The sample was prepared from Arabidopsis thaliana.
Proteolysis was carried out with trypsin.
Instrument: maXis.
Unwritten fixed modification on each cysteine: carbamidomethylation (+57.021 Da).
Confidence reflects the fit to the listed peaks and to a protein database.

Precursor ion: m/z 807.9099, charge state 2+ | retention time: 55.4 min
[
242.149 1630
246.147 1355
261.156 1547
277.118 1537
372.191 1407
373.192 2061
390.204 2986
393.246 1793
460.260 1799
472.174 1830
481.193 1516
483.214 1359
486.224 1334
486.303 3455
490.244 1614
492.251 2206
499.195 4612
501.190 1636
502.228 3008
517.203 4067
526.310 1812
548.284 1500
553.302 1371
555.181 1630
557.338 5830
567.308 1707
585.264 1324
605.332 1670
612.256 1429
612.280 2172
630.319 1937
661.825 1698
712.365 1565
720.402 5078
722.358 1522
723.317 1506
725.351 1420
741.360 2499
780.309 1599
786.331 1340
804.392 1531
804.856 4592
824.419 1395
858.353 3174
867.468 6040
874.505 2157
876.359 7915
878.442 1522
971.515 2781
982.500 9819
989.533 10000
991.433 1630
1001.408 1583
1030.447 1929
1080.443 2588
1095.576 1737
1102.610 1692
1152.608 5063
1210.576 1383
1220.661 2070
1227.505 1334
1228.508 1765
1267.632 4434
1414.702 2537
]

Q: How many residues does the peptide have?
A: A total of 14 residues.

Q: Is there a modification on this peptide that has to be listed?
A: Nope.

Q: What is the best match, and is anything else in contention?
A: SLFDGIDFYAPITR (confidence 0.99)

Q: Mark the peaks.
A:
mz,ion
486.303,y4
557.338,y5
720.402,y6
867.468,y7
982.500,y8
1095.576,y9
1152.608,y10
1267.632,y11
1414.702,y12
502.228,b5-H2O

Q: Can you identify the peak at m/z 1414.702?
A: What appears at m/z 1414.702 is y12, namely the last 12 residues (FDGIDFYAPITR), charge 1+.